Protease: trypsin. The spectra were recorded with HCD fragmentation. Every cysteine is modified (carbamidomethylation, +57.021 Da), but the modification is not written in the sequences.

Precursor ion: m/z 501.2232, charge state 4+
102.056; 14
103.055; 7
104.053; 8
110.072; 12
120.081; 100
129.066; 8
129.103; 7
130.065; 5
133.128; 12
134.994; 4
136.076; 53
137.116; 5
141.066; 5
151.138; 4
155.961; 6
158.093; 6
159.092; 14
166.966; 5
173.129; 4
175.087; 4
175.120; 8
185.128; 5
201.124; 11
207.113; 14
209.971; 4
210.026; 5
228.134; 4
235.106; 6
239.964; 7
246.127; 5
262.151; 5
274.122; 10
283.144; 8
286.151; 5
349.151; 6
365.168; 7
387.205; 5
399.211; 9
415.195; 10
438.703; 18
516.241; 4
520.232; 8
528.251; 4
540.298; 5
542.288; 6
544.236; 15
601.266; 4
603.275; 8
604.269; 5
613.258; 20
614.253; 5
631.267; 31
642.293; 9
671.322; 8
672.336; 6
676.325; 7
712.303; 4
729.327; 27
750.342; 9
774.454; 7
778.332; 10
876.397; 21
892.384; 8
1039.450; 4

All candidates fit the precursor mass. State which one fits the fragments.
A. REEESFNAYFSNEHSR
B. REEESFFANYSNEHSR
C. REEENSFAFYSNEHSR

Choice A, REEESFNAYFSNEHSR. Matched b and y ions by option: 17 for A, 13 for B and 13 for C.

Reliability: secure
Fragment annotation: imm. E 102.06, imm. H 110.07, imm. F 120.08, imm. Y 136.08, y1-17 158.09, y1 175.12, int SF-28 207.11, int SF 235.11, y2 262.15, b2 286.15, int SFN 349.15, y6(2+) 365.17, y3 399.21, b3 415.20, y7(2+) 438.70, a4 516.24, y8(2+) 520.23, y4 528.25, b4 544.24, a5 603.28, b5-18 613.26, b5 631.27, y5 642.29, y6-17 712.30, y6 729.33, a6 750.34, b6 778.33, y7 876.40, b7 892.38, y8 1039.45